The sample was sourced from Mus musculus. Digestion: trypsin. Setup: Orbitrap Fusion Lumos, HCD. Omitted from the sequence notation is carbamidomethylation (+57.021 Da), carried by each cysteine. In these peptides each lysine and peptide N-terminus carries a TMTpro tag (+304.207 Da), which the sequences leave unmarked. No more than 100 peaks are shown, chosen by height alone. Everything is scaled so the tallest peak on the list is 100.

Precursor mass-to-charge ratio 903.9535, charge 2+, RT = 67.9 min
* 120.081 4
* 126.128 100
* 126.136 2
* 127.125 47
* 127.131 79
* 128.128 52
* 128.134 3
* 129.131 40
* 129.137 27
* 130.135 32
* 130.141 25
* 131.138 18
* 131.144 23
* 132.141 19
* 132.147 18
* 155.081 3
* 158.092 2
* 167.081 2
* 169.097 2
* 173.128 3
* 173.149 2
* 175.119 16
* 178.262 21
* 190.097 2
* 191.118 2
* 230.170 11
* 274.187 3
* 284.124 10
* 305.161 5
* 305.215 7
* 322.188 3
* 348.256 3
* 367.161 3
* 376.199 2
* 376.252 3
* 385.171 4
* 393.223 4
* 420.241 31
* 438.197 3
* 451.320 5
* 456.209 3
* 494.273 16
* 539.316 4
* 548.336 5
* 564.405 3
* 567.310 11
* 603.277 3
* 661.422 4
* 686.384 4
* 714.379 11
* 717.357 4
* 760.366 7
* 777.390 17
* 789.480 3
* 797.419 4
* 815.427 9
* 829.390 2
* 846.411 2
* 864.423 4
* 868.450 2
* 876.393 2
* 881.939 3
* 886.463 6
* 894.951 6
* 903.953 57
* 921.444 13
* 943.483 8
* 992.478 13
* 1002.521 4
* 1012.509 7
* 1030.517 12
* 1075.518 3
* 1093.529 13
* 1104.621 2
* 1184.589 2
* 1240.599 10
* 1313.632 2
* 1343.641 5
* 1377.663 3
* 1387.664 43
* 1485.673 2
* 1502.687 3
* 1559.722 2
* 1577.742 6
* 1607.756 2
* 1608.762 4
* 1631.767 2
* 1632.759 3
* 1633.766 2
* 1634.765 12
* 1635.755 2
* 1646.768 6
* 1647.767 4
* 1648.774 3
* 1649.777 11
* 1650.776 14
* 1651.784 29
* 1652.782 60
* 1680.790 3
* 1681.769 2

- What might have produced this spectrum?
  DFFTAGSPGETAFR
Chance of being right: 99%

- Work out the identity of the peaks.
  imm(F)	120.081
tag reporter	126.128
tag reporter	126.136
tag reporter	127.125
tag reporter	127.131
tag reporter	128.128
tag reporter	128.134
tag reporter	129.131
tag reporter	129.137
tag reporter	130.135
tag reporter	130.141
tag reporter	131.138
tag reporter	131.144
tag reporter	132.141
tag reporter	132.147
int. PG	155.081
y1-NH3	158.092
y1	175.119
int. PGE	284.124
y2-NH3	305.161
cleaved tag	305.215
y2	322.188
y3-NH3	376.199
int. PGET	385.171
y3	393.223
b1	420.241
int. PGETA	456.209
y4	494.273
a2	539.316
b2	567.310
int. PGETAF	603.277
a3	686.384
b3	714.379
y7-NH3	760.366
y7	777.390
b4-H2O	797.419
b4	815.427
y8-H2O	846.411
y8	864.423
b5-H2O	868.450
b5	886.463
precursor-H2O(2+)	894.951
precursor(2+)	903.953
y9	921.444
b6	943.483
y10	992.478
a7	1002.521
b7-H2O	1012.509
b7	1030.517
y11-H2O	1075.518
y11	1093.529
b9	1184.589
y12	1240.599
b10	1313.632
y13	1387.664
Looks chimeric with: ATAIQVTDISGGCGAM(ox)YEIK, charge 3, m/z 903.81; its peaks: y1 451.320, b3 548.336, y2 564.405, b4 661.422, b5 789.480, b8 1104.621